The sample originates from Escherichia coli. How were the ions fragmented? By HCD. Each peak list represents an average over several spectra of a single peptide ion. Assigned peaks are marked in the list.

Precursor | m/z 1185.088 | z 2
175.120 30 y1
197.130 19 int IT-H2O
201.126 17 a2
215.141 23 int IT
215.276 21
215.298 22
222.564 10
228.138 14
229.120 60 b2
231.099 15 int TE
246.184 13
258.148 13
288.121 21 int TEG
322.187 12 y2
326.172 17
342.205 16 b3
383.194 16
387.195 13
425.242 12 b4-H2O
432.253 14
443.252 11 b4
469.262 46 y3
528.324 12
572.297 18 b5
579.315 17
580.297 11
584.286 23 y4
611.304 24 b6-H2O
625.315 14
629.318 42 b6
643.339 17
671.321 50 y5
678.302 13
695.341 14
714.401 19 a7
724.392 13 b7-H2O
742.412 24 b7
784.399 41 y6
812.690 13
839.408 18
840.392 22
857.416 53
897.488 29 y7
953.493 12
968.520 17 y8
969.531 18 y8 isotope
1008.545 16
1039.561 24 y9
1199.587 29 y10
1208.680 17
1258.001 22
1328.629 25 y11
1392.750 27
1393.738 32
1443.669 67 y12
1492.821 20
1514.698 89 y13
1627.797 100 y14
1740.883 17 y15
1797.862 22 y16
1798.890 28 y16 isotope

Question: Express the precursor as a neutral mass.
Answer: 2368.161 Da, found by subtracting 1.00728 from the m/z and multiplying the difference by 2.

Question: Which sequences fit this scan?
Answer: VEITEGILADEC(cam)AALLSDFFR - almost certain